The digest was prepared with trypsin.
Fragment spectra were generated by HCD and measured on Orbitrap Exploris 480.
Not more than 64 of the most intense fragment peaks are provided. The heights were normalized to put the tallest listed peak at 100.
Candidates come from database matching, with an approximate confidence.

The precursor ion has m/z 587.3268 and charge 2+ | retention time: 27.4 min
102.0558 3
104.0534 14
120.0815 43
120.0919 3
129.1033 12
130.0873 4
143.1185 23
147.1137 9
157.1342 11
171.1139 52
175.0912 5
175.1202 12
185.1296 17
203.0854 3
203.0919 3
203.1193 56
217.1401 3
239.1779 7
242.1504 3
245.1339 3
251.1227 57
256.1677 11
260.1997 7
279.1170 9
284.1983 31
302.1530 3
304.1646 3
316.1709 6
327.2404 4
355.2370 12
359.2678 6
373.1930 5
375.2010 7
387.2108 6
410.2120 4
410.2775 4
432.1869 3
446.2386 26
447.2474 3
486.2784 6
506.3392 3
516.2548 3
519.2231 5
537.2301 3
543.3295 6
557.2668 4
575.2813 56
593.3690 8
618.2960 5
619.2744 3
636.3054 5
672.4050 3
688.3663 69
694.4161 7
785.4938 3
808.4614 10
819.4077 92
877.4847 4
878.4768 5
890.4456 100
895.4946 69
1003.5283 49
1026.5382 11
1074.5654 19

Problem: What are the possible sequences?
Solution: VALAMIEAAER
Estimated confidence: probable

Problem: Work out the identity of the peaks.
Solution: 102.06 immonium E | 104.05 immonium M | 143.12 a2 | 157.13 int(AL-28) | 171.11 b2 | 175.09 int(AM-28) | 175.12 y1 | 185.13 int(AL) | 203.09 int(AM) | 217.14 int(MI-28) | 245.13 int(MI) | 256.17 int(ALA) | 284.20 b3 | 304.16 y2 | 316.17 int(LAM) | 327.24 a4 | 355.24 b4 | 375.20 y3 | 387.21 int(ALAM) | 410.21 y7(2+) | 446.24 y4 | 486.28 b5 | 557.27 y5-18 | 575.28 y5 | 688.37 y6 | 819.41 y7 | 890.45 y8 | 1003.53 y9 | 1074.57 y10
Probably co-isolated: FMSNTSFVLK [z=2] - 147.11 y1 | 260.20 y2 | 279.12 b2 | 359.27 y3 | 506.34 y4 | 593.37 y5 | 694.42 y6 | 808.46 y7 | 895.49 y8 | 1026.54 y9